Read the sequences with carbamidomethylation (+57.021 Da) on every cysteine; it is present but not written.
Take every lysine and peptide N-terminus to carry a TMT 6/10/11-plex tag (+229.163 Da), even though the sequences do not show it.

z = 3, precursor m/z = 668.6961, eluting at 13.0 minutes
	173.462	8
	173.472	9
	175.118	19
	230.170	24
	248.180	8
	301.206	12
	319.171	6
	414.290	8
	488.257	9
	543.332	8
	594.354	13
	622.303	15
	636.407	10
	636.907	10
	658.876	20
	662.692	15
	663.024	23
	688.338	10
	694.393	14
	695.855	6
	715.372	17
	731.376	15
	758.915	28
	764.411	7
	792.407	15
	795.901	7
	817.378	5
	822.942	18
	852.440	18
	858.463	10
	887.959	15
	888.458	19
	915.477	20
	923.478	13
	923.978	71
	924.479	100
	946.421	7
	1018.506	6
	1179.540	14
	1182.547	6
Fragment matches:
- 175.118: y1
- 230.170: cleaved tag
- 301.206: b1
- 414.290: b2
- 488.257: y4
- 543.332: b3
- 594.354: b7^2
- 658.876: b8^2
- 662.692: parent-18^3
- 663.024: parent-17^3
- 688.338: y6
- 694.393: b9^2
- 695.855: y10^2
- 731.376: y11^2
- 758.915: b10^2
- 795.901: y12^2
- 817.378: y7
- 822.942: b11^2
- 852.440: y13^2
- 858.463: b12^2
- 915.477: b13^2
- 946.421: y8
Best candidate: AIEASKEEAEQANR
Assignment confidence: 99%
PTMs: only the fixed ones; Formula: C78[13C]8H144N22[15N]2O30; Monoisotopic mass: 2003.0689 Da; Explained intensity: 47%; Bonds covered: 12 of 13; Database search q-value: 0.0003; From protein: Zinc finger PHD-type domain-containing protein (CTHT_0013370, G0S1F1); Position in protein: 269-282; Organism: Chaetomium thermophilum
Further peaks fit a co-eluting peptide: YNDGIPEGSR (2+, m/z 668.84): y3 319.171, b3 622.303, y7 715.372, b5 792.407, b7 1018.506

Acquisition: The biological material was derived from Thermochaetoides thermophila. Sample conditions: strain: CGMCC 3.17990; material: mycelium; medium: CCM medium; time: 3 days growth; temperature: 30, 50 and 55 °C mixed in one TMT set; fraction: 4. Digest: trypsin. Instrument: Q Exactive Plus (fragmentation by HCD).